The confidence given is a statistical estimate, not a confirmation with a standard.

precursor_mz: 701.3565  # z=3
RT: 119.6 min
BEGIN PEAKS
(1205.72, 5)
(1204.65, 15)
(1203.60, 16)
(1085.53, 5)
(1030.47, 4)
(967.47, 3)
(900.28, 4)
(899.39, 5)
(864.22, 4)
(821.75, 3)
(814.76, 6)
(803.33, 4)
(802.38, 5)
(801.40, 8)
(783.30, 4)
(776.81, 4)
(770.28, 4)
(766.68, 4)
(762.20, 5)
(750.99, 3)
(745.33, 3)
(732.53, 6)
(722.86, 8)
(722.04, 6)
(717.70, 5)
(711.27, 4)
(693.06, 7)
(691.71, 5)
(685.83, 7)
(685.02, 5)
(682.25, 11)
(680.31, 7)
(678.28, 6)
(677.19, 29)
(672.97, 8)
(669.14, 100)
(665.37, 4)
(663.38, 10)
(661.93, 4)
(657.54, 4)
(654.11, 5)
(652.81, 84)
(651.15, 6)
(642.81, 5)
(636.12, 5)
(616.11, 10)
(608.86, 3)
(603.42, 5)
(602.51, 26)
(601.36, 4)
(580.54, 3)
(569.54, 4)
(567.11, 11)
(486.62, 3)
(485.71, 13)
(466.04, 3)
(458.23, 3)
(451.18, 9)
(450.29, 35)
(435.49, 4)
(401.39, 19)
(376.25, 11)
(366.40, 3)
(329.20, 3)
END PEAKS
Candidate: (tmt)-LHQVYFDAPS(ph)C(cam)VK(tmt)
Probability correct: 0.99
Calculated monoisotopic mass: 2101.0473 Da; Precursor mass error: +0.2 ppm; Matched intensity: 42%; Bond coverage: 4 of 12; Protein: Synaptophysin (Syp, Q62277); Neutral mass: 2101.048 Da; Residues the ladder does not order: L1-F6, P9-V12
Marked peaks: 669.14: precursor-H3PO4+++ | 450.29: y5++ | 602.51: b8++ | 401.39: y5-H3PO4++ | 1203.60: b8 | 1204.65: b8 13C | 485.71: y6++ | 567.11: b7++ | 376.25: y1 | 801.40: y5-H3PO4 | 1085.53: y7 | 899.39: y5

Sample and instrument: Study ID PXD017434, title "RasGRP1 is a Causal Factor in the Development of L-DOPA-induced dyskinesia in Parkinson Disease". The material is from Mus musculus. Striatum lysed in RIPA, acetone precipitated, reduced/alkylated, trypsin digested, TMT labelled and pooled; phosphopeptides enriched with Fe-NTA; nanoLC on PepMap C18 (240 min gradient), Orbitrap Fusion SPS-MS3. Proteins were cut into peptides with trypsin. The fragmentation method was CID, and the measurements were made on Orbitrap Fusion. Fragment tolerance: 0.5 m/z.